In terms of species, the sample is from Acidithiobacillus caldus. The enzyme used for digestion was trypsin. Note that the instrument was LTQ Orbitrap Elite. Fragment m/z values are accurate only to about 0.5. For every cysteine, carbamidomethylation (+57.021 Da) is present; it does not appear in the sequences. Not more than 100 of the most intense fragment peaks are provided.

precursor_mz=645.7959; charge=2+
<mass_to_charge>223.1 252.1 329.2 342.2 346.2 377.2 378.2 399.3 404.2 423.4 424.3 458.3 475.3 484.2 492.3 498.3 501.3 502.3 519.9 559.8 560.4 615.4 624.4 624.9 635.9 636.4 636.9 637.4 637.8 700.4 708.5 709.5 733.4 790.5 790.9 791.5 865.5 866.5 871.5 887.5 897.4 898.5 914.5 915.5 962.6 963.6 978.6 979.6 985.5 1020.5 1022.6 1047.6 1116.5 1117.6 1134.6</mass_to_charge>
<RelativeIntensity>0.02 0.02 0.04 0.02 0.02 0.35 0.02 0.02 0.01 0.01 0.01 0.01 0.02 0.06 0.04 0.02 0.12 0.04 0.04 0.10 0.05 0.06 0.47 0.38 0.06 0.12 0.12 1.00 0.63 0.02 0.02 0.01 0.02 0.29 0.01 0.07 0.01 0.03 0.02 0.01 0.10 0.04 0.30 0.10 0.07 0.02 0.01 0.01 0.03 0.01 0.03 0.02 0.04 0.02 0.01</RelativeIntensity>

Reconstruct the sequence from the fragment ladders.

The precursor m/z of 645.7959 at charge 2+ translates to a neutral mass of 1289.577 Da.

y ions: C-terminus first, starting mass water plus a proton (19.018):
y(n) 377.2: +358.2 = a gap, not read here
y(n) 492.3: +115.1 = D
y(n) 733.4: +241.1 = possibly K/Q + L/I
y(n) 790.5: +57.1 = G
y(n) 962.6: +172.1 = possibly A + T, or D + G
Going from the last y ion to the whole peptide (MH+): 328.0 = a gap, not read here

Stepping through the b ions from the N-terminus, beginning from a proton (1.007):
b(n) 329.2: +328.2 = a gap, not read here
b(n) 501.3: +172.1 = possibly A + T, or D + G
b(n) 700.4: +199.1 = possibly A + K/Q
b(n) 914.5: +214.1 = possibly D + V, or L/I + T
b(n) 985.5: +71.0 = A
b(n) 1116.5: +131.0 = M
What remains between the final b ion and the whole peptide (MH+, less water)? 156.1 = R

Joining the ladders at b 700.4 and y 733.4: 142.2 = tentatively A + A
Joining the ladders at b 700.4 and y 492.3: 98.9 = V

So far the sequence reads (328.2 Da)(172.1 Da)G(142.2 Da)VDAMR, with masses in place of the unread parts.

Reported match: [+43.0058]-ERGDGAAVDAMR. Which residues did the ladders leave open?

328.2 = [+43.0058]-ER (calculated 328.150)
172.1 = GD (calculated 172.048)
142.2 = AA (calculated 142.074)
The whole peptide comes to 1289.578 Da, against 1289.577 measured.

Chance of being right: 85%
Peak annotations: 329.2 = b2 | 377.2 = y3 | 378.2 = y3 isotope | 475.3 = y4-NH3 | 484.2 = b4-NH3 | 492.3 = y4 | 501.3 = b4 | 502.3 = b4 isotope | 559.8 = y11++ | 636.9 = parent-H2O++ | 700.4 = b7 | 733.4 = y7 | 790.5 = y8 | 887.5 = y9-H2O | 897.4 = b9-NH3 | 898.5 = b9-NH3 isotope | 914.5 = b9 | 915.5 = b9 isotope | 962.6 = y10 | 963.6 = y10 isotope | 985.5 = b10 | 1116.5 = b11 | 1117.6 = b11 isotope